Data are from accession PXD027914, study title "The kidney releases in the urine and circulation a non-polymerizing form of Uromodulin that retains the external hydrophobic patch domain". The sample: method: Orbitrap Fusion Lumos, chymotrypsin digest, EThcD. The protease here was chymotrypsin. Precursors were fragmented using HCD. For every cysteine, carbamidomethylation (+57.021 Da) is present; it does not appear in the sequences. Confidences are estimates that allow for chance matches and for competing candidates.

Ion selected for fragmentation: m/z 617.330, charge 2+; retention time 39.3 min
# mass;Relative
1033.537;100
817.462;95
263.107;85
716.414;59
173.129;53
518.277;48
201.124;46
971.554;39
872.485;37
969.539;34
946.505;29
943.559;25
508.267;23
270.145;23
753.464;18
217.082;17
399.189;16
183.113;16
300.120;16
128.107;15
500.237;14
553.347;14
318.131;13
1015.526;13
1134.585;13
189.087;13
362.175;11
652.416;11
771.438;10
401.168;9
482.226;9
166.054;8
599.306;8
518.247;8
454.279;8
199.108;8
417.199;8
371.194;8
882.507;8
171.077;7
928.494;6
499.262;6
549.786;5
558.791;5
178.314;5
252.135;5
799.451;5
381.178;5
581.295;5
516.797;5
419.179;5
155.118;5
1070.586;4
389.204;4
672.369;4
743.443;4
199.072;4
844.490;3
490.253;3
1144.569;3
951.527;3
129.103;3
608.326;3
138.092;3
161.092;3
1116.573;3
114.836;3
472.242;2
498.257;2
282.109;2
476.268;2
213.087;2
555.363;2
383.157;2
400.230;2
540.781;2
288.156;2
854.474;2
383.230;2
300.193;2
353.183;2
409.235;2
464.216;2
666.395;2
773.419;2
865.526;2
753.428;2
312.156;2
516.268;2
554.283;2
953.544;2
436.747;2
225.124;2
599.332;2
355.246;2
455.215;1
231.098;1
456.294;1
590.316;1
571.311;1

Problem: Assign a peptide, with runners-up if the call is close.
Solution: VTSETVVRVPM[+15.9949] (prob. 0.99)

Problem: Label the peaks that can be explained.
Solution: y(1) 166.054, y(2) 263.107, y(3) 362.175, y(4) 518.277, y(6) 716.414, y(7) 817.462, y(7)^2+ 409.235, y(8) 946.505, y(9) 1033.537, y(10) 1134.585, b(2) 201.124, b(3) 288.156, b(4) 417.199, b(5) 518.247, b(8) 872.485, b(8)^2+ 436.747, b(9) 971.554, y(2)-CH4SO 199.108, y(4)-CH4SO 454.279, y(5)-CH4SO 553.347, y(6)-CH4SO 652.416, y(7)-CH4SO 753.464, y(7)-H2O 799.451, y(7)-H2O^2+ 400.230, y(8)-CH4SO 882.507, y(8)-H2O 928.494, y(9)-CH4SO 969.539, y(9)-H2O 1015.526, y(9)-H2O^2+ 508.267, y(10)-CH4SO 1070.586, y(10)-H2O 1116.573, y(10)-H2O^2+ 558.791, b(2)-H2O 183.113, b(3)-H2O 270.145, b(4)-H2O 399.189, b(5)-H2O 500.237, b(6)-H2O 599.306, b(8)-H2O 854.474, b(9)-H2O 953.544, a(2) 173.129, a(4) 389.204, a(5) 490.253, a(8) 844.490, a(9) 943.559, prec-H2O^2+ 608.326, internal-TS-CO 161.092, internal-TS-H2O 171.077, internal-TS 189.087, internal-SE-H2O 199.072, internal-ET-H2O 213.087, internal-SE 217.082, internal-ET 231.098, internal-TSE-H2O 300.120, internal-TVV 300.193, internal-TSE 318.131, internal-VVR 355.246, internal-TSET 419.179, internal-TVVR 456.294